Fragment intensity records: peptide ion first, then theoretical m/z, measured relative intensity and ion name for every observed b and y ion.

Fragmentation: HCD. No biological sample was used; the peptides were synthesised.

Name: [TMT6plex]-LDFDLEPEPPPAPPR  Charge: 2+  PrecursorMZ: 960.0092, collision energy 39
175.119: 6 "y1"
272.172: 3 "y2"
343.254: 17 "b1"
369.224: 21 "y3"
440.262: 2 "y4"
458.281: 47 "b2"
537.314: 7 "y5"
605.350: 6 "b3"
634.367: 8 "y6"
720.377: 56 "b4"
731.420: 100 "y7"
833.461: 14 "b5"
957.515: 26 "y9"
962.503: 29 "b6"
1059.556: 3 "b7"
1086.558: 3 "y10"
1188.599: 15 "b8"
1199.642: 14 "y11"
1314.669: 3 "y12"
1461.737: 6 "y13"
1576.764: 4 "y14"

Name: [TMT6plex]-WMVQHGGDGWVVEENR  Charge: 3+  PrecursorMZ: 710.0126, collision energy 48
175.119: 22 "y1"
289.162: 21 "y2"
416.250: 75 "b1"
418.204: 10 "y3"
456.242: 4 "b5 2+"
484.752: 5 "b6 2+"
513.263: 2 "b7 2+"
547.290: 100 "b2"
570.777: 4 "b8 2+"
599.287: 3 "b9 2+"
646.358: 43 "b3"
745.384: 8 "y6"
774.417: 27 "b4"
988.485: 10 "y8"
1160.533: 2 "y10"
1217.555: 4 "y11"

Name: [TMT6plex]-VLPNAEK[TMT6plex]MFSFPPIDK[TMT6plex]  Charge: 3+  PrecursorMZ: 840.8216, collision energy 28
329.239: 21 "b1"
376.276: 50 "y1"
399.750: 34 "y5 2+"
442.323: 34 "b2"
473.284: 2 "y6 2+"
491.303: 5 "y2"
605.882: 10 "b7 2+"
671.402: 18 "b8 2+"
701.440: 11 "y4"
724.456: 2 "b5"
744.936: 19 "b9 2+"
788.452: 36 "b10 2+"
798.492: 65 "y5"
834.483: 32 "y10 2+"
853.498: 15 "b6"
861.986: 100 "b11 2+"
899.005: 4 "y11 2+"
910.513: 8 "b12 2+"
934.523: 3 "y12 2+"
945.561: 8 "y6"
991.545: 2 "y13 2+"
1032.593: 7 "y7"
1040.071: 34 "y14 2+"
1073.095: 24 "b15 2+"
1096.613: 13 "y15 2+"
1179.661: 3 "y8"

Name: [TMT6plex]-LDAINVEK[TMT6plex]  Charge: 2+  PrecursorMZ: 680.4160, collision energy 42
343.254: 26 "b1"
376.276: 61 "y1"
458.281: 100 "b2"
505.318: 28 "y2"
529.318: 50 "b3"
604.387: 17 "y3"
642.402: 27 "b4"
718.430: 24 "y4"
756.445: 39 "b5"
831.514: 9 "y5"
855.514: 11 "b6"
902.551: 14 "y6"
984.556: 8 "b7"
1017.578: 9 "y7"

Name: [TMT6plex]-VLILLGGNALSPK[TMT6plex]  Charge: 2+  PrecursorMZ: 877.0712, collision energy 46
329.239: 88 "b1"
376.276: 23 "y1"
442.323: 100 "b2"
473.328: 56 "y2"
555.407: 61 "b3"
560.361: 15 "y3"
668.491: 30 "b4"
673.445: 3 "y4"
744.482: 2 "y5"
781.575: 7 "b5"
838.596: 3 "b6"
895.618: 3 "b7"
972.568: 2 "y8"
1009.661: 4 "b8"
1080.698: 1 "b9"

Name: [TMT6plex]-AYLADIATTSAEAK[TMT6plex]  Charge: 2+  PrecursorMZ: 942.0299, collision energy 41
301.207: 100 "b1"
376.276: 45 "y1"
447.313: 46 "y2"
464.271: 84 "b2"
576.355: 16 "y3"
577.355: 41 "b3"
647.393: 11 "y4"
648.392: 19 "b4"
734.425: 12 "y5"
763.419: 91 "b5"
835.472: 9 "y6"
876.503: 14 "b6"
936.520: 8 "y7"
947.540: 10 "b7"
1007.557: 9 "y8"
1048.588: 2 "b8"
1120.641: 5 "y9"
1235.668: 3 "y10"
1236.667: 1 "b10"
1306.705: 2 "y11"
1307.704: 1 "b11"

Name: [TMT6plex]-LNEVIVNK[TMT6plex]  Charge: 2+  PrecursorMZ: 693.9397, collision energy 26
343.254: 100 "b1"
376.276: 39 "y1"
457.297: 28 "b2"
490.319: 63 "y2"
586.340: 80 "b3"
589.387: 84 "y3"
702.471: 86 "y4"
798.492: 81 "b5"
801.540: 75 "y5"
897.561: 52 "b6"
930.582: 21 "y6"
1011.604: 21 "b7"
1044.625: 75 "y7"

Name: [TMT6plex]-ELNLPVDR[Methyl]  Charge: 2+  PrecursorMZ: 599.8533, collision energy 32
189.135: 100 "y1"
304.162: 2 "y2"
359.213: 26 "b1"
472.297: 11 "b2"
500.283: 14 "y4"
586.340: 31 "b3"
613.367: 6 "y5"
699.424: 40 "b4"
727.410: 9 "y6"
796.477: 1 "b5"
840.494: 13 "y7"
895.545: 8 "b6"
1010.572: 34 "b7"

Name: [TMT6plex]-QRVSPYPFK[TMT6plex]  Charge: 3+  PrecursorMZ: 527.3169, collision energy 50
120.081: 12 "Imm-F"
257.669: 72 "b2 2+"
307.203: 5 "b3 2+"
310.702: 3 "y3 2+"
350.719: 18 "b4 2+"
358.229: 57 "b1"
376.276: 100 "y1"
399.245: 9 "b5 2+"
480.777: 7 "b6 2+"
514.330: 20 "b2"
523.344: 77 "y2"
529.303: 3 "b7 2+"
613.398: 5 "b3"
620.397: 69 "y3"
700.430: 8 "b4"
783.460: 8 "y4"
797.483: 5 "b5"
880.513: 4 "y5"
960.546: 7 "b6"
967.545: 1 "y6"

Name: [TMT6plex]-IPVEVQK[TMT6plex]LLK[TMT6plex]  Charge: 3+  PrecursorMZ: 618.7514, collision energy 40
343.254: 70 "b1"
376.276: 23 "y1"
440.307: 2 "b2"
480.355: 5 "y4 2+"
489.360: 17 "y2"
539.375: 4 "b3"
544.384: 7 "y5 2+"
593.918: 14 "y6 2+"
602.444: 15 "y3"
626.905: 5 "b7 2+"
658.439: 15 "y7 2+"
668.418: 9 "b4"
683.447: 4 "b8 2+"
707.974: 7 "y8 2+"
739.989: 3 "b9 2+"
756.500: 100 "y9 2+"
767.486: 3 "b5"
895.545: 3 "b6"
959.702: 6 "y4"
1087.760: 7 "y5"
1186.829: 3 "y6"
1315.871: 3 "y7"
1511.993: 1 "y9"

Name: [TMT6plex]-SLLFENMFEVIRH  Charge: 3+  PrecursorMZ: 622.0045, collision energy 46
156.077: 33 "y1"
312.178: 8 "y2"
317.202: 38 "b1"
425.262: 10 "y3"
430.286: 82 "b2"
524.330: 17 "y4"
543.370: 100 "b3"
653.373: 20 "y5"
690.439: 38 "b4"
800.441: 16 "y6"
819.481: 29 "b5"
931.482: 2 "y7"
933.524: 17 "b6"
1045.525: 2 "y8"
1174.567: 2 "y9"

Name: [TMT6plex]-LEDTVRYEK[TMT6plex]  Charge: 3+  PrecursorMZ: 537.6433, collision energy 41
343.254: 20 "b1"
376.276: 43 "y1"
412.745: 3 "y4 2+"
462.279: 6 "y5 2+"
472.297: 29 "b2"
505.318: 35 "y2"
512.803: 52 "y6 2+"
553.806: 2 "b7 2+"
570.317: 8 "y7 2+"
587.324: 100 "b3"
618.327: 5 "b8 2+"
634.838: 8 "y8 2+"
668.382: 50 "y3"
688.371: 46 "b4"
787.440: 12 "b5"
1139.626: 1 "y7"
1268.668: 2 "y8"